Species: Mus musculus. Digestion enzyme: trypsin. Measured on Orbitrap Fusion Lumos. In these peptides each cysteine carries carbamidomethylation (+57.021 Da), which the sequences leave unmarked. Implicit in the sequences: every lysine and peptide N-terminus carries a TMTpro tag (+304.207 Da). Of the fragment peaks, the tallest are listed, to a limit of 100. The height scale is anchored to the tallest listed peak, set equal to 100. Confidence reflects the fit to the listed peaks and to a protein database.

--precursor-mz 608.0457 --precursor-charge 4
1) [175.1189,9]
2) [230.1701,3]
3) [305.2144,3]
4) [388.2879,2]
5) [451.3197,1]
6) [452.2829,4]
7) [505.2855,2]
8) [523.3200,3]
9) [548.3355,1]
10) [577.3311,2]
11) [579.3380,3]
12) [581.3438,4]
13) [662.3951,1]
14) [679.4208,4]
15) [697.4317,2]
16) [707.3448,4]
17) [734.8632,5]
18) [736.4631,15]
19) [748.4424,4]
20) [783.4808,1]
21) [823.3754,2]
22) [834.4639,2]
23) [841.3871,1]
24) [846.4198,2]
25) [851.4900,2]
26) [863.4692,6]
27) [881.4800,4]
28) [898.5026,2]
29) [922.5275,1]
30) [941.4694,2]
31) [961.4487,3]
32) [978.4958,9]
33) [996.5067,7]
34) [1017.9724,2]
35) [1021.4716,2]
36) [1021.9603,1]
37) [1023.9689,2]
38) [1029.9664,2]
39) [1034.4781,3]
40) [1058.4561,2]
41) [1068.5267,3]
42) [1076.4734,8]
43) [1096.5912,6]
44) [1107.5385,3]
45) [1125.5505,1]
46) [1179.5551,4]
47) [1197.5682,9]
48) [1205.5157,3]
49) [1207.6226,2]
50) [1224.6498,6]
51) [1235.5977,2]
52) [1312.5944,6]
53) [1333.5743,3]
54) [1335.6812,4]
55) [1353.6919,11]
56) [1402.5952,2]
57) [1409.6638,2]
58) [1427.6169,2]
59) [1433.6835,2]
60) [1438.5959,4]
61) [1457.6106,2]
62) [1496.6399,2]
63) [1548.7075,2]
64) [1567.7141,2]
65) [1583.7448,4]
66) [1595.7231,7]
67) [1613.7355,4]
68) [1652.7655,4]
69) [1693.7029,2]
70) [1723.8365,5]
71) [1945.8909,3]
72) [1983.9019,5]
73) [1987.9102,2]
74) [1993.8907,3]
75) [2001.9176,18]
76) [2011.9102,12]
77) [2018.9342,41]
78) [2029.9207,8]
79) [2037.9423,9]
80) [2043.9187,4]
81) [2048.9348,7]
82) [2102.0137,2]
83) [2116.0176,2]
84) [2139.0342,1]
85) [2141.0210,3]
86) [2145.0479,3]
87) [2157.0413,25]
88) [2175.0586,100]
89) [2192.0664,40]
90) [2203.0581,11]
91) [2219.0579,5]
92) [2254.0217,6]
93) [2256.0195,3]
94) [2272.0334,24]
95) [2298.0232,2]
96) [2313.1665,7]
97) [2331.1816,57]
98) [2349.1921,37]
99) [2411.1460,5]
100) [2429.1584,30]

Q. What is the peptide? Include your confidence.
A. FARS[Phospho]DDEQSSADKER (almost certain, 99%)

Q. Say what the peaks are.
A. y1 +R at 175.1189, y3 +KE at 736.4631, y4 +D at 851.4900, y5 +A at 922.5275, y6++ +S at 505.2855, y7 +S at 1096.5912, y8 +Q at 1224.6498, y9 +E at 1353.6919, y10++ +D at 734.8632, y11 +D at 1583.7448, b1 +F at 452.2829, b2 +A at 523.3200, b3 +R at 679.4208, b4 +S[Phospho] at 846.4198, b5 +D at 961.4487, b6 +D at 1076.4734, b7 +E at 1205.5157, b8 +Q at 1333.5743, b12 at 1693.7029, y4-NH3 at 834.4639, y8-NH3 at 1207.6226, y9-H2O at 1335.6812, y12-H3PO4 at 1652.7655, b3-NH3 at 662.3951, b4-H3PO4 at 748.4424, b5-H3PO4 at 863.4692, b6-H3PO4 at 978.4958, b6-H2O at 1058.4561, b7-H3PO4 at 1107.5385, b8-H3PO4 at 1235.5977, b9-H2O at 1402.5952, b10-H3PO4 at 1409.6638, b12-H3PO4 at 1595.7231, p at 2429.1584, tag ion at 305.2144